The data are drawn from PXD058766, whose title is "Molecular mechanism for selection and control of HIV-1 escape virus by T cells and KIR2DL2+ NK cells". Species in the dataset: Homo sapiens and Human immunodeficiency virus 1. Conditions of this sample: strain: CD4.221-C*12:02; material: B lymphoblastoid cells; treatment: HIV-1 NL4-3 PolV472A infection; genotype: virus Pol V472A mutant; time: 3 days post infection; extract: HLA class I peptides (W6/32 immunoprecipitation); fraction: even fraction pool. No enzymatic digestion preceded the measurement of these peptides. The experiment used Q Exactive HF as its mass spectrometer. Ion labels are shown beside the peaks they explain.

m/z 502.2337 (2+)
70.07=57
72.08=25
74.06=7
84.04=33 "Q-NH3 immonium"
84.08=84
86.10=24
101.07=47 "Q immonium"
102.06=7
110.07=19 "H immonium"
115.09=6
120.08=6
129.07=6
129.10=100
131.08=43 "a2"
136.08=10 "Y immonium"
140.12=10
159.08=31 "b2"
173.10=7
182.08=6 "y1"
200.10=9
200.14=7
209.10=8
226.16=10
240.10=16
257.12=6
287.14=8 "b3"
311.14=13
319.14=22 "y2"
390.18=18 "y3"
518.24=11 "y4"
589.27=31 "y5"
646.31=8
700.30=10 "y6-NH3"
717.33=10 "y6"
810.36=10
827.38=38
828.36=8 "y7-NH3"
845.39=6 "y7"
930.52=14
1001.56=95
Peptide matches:
1. SAQQAQAHY: almost certain
Modified residues: none | Monoisotopic mass: 1002.4519 Da | Share of listed intensity explained: 35% | Bonds covered: 7 of 8 | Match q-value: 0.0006 | Source protein: Zinc finger matrin-type protein 3 (ZMAT3, Q9HA38) | Position in protein: 81-89 | Order taken from the database: S1-A2